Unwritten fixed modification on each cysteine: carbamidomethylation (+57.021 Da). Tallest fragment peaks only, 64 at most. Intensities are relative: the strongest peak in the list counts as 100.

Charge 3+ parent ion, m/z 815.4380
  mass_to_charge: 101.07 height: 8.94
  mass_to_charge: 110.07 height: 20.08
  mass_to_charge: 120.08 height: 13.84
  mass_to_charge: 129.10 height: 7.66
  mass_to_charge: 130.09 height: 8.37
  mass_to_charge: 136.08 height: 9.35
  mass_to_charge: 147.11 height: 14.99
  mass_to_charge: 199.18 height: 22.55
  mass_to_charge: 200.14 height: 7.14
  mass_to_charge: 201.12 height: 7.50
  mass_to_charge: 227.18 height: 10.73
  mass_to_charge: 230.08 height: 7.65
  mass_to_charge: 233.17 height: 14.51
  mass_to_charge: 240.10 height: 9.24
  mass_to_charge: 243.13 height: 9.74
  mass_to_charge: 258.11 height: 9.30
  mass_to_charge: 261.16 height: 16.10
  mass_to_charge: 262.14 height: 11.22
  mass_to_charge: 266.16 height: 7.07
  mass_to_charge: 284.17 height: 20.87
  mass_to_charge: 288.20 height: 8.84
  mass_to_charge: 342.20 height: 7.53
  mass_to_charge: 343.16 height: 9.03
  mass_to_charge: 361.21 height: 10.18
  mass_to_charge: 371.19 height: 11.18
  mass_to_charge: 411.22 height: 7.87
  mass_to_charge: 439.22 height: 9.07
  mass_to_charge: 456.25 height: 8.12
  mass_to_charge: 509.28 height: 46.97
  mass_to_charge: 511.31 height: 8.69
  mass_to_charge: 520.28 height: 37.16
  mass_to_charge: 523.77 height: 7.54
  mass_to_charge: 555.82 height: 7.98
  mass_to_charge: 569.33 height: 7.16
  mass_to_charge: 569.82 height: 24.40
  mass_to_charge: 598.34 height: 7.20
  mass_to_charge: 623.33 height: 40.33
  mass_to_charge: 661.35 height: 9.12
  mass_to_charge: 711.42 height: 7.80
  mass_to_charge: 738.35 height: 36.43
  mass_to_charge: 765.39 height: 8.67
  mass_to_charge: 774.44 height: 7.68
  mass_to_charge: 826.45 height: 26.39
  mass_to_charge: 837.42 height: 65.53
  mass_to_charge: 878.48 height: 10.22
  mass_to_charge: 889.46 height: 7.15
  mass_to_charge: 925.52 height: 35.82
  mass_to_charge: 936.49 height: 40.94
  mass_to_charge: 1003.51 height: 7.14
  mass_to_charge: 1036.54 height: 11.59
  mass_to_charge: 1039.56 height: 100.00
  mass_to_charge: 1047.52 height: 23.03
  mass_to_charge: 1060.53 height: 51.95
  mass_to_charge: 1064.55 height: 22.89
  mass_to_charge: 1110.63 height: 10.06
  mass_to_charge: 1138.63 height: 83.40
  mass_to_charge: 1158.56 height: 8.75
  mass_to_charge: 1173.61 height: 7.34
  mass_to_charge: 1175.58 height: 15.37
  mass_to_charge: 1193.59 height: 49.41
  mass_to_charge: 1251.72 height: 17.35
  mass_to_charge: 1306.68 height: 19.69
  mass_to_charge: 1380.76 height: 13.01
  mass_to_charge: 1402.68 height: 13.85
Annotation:
101.07 imm(Q)
110.07 imm(H)
120.08 imm(F)
129.10 y_1-H2O
130.09 y_1-NH3
147.11 y_1
201.12 SL internal
230.08 DN internal
233.17 a_2
243.13 IQ(deam) internal
258.11 Q(deam)Q internal
261.16 b_2
266.16 y_2-H2O
284.17 y_2
342.20 VIQ(deam) internal
371.19 IQ(deam)Q internal
456.25 NVIQ(deam) internal
509.28 y_4
511.31 b_4
520.28 b_9++
523.77 y_9-H2O++
569.82 b_10++
598.34 b_5
623.33 y_5
711.42 b_6
738.35 y_6
826.45 b_7
837.42 y_7
925.52 b_8
936.49 y_8
1039.56 b_9
1047.52 y_9-NH3
1064.55 y_9
1110.63 a_10
1138.63 b_10
1175.58 y_10-H2O
1193.59 y_10
1251.72 b_11
1306.68 y_11
1380.76 b_12
Leading candidate: IFIHSLDVNVIQ(deam)QVVDNPQHK
Estimated probability: 0.99
PTMs: deamidation on Q12 | Theoretical neutral mass: 2443.2860 Da | Observed mass: 2443.292 Da | Residues whose order the peaks leave open: I1-F2, I3-H4, P18-Q19

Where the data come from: The analysed material came from Homo sapiens. Proteins were proteolysed with trypsin. Fragmentation: HCD.